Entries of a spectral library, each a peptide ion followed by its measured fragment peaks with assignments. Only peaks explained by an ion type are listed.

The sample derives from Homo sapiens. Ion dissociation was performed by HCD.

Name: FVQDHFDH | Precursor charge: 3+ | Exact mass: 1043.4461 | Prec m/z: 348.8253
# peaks
• 110.073 — 201 imm. H;
• 120.082 — 999 imm. F;
• 156.078 — 234 y1+;
• 219.151 — 198 a2+;
• 228.137 — 44 int(VQ);
• 253.096 — 66 y2-H2O+;
• 271.107 — 89 y2+;
• 278.123 — 69 y4++;
• 390.660 — 170 y6-H2O++;
• 391.154 — 358 y6-NH3++;
• 399.665 — 61 y6++;
• 400.167 — 131 y3-H2O+;
• 418.176 — 121 y3+;
• 449.201 — 157 y7++;
• 515.195 — 69 int(DHFD);
• 555.237 — 74 y4+;
• 670.267 — 95 y5+
$$$$
Reliability: confident, 99%

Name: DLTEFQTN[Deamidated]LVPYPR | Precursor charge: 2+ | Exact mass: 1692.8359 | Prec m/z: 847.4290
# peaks
• 101.071 — 87 imm. Q;
• 120.081 — 463 imm. F;
• 136.076 — 288 imm. Y;
• 175.119 — 382 y1+;
• 201.123 — 430 a2+;
• 229.119 — 289 b2+;
• 231.097 — 101 int(TE);
• 255.145 — 60 y2-NH3+;
• 272.170 — 173 y2+;
• 312.154 — 206 b3-H2O+;
• 330.167 — 75 b3+;
• 378.166 — 61 int(TEF);
• 441.198 — 180 b4-H2O+;
• 532.288 — 999 y4+;
• 631.347 — 232 y5+;
• 744.437 — 153 y6+;
• 859.460 — 199 y7+;
• 960.501 — 236 y8+;
• 1088.559 — 249 y9+;
• 1235.636 — 103 y10+;
• 1364.671 — 64 y11+
$$$$
Reliability: confident, 99%